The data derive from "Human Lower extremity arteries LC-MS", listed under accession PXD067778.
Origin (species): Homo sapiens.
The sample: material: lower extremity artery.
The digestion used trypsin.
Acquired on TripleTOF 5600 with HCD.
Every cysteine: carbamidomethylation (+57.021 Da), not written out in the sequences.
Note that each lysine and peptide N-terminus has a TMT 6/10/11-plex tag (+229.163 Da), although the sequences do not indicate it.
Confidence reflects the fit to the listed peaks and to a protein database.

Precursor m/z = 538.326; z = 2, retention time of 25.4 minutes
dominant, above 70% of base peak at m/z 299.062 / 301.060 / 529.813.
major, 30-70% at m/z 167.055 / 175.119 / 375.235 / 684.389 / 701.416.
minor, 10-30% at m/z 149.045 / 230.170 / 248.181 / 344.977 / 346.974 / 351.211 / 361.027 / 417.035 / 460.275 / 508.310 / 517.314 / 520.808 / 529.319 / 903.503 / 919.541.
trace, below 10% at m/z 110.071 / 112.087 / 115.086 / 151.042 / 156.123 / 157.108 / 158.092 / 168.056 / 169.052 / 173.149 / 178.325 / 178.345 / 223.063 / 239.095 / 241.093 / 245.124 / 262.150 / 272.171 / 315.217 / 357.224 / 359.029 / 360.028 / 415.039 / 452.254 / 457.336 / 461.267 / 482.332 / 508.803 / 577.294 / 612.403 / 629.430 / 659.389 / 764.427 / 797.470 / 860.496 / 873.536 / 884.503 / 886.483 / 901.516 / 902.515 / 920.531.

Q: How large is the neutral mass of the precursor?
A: A neutral mass of 1074.637 Da follows from (m/z − 1.00728) × 2.

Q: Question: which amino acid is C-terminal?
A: Residue: arginine (R).

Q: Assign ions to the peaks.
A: 175.119 [y1 +R], 262.150 [y2 +S], 375.235 [y3 +L], 577.294 [y5 +SD], 701.416 [b4], 351.211 [b4^2], 157.108 [y1-18], 158.092 [y1-17], 245.124 [y2-17], 357.224 [y3-18], 482.332 [b2-17], 684.389 [b4-17], 797.470 [b5-17], 884.503 [b6-17], 529.319 [prec-18^2], 529.813 [prec-17^2], 112.087 [imm. R-17], 230.170 [cleaved tag]

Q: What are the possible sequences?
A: LRSDLSR
Probability: 0.95